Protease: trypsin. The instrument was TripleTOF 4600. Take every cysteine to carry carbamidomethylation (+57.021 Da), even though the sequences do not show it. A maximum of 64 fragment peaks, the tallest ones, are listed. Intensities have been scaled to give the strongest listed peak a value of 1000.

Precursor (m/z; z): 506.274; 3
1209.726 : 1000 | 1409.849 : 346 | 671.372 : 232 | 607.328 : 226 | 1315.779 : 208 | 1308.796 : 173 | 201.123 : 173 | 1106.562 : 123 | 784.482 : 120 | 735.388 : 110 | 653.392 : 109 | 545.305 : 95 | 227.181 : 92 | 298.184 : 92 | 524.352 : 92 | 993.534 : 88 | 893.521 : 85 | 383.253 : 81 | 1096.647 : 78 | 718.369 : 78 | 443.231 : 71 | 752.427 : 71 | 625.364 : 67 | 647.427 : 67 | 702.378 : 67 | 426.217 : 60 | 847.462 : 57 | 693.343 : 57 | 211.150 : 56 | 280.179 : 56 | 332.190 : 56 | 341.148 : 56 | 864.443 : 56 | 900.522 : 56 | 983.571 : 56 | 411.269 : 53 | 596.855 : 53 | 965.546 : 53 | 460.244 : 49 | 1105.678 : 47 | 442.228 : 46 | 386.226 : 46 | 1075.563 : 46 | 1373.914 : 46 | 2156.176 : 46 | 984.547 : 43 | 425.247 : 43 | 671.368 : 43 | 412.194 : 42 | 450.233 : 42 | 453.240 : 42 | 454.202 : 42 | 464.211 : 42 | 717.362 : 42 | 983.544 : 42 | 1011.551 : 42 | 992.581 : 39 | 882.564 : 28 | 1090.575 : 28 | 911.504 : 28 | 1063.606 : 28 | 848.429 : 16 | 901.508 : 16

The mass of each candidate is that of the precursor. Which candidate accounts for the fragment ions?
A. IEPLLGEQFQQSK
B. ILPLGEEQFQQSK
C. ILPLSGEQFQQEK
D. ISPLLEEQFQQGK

ISPLLEEQFQQGK, candidate D. The b and y ions that match come to 1 for A, 1 for B, 1 for C and 8 for D.

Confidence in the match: confident, 99%
Interpreted peaks: 607.328 is y5, 201.123 is b2, 1106.562 is y9, 735.388 is y6, 653.392 is b6, 298.184 is b3, 524.352 is b5, 718.369 is y6-NH3, 443.231 is y4-NH3, 702.378 is y12(2+), 332.190 is y3, 864.443 is y7, 411.269 is b4, 460.244 is y4